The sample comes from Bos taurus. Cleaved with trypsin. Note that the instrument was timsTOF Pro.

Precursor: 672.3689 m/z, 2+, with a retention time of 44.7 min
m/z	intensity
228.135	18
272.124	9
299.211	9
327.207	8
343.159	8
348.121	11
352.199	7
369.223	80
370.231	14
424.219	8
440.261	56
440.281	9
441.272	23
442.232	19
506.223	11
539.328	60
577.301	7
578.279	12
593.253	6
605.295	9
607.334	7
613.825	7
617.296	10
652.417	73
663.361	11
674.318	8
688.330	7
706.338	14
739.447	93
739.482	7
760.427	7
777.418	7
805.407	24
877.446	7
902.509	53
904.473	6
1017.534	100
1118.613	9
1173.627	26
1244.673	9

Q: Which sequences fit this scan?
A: VAGVDYSLVAPPR
Estimated confidence: confident, 99%
Competing matches: n/a

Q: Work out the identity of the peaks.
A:
228.135	b3
272.124	int. GVD
299.211	a4
327.207	b4
343.159	int. AGVD
352.199	y3-NH3
369.223	y3
370.231	y7++
424.219	b5-H2O
440.261	y4
442.232	b5
539.328	y5
577.301	a6
605.295	b6
613.825	y12-H2O++
652.417	y6
663.361	precursor-H2O++
674.318	b7-H2O
739.447	y7
777.418	a8
805.407	b8
902.509	y8
904.473	b9
1017.534	y9
1173.627	y11
1244.673	y12

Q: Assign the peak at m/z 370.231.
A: The peak at m/z 370.231 is y7++: the last 7 residues (SLVAPPR), charge 2+.

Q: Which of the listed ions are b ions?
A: b3, b4, b5, b6, b8 and b9.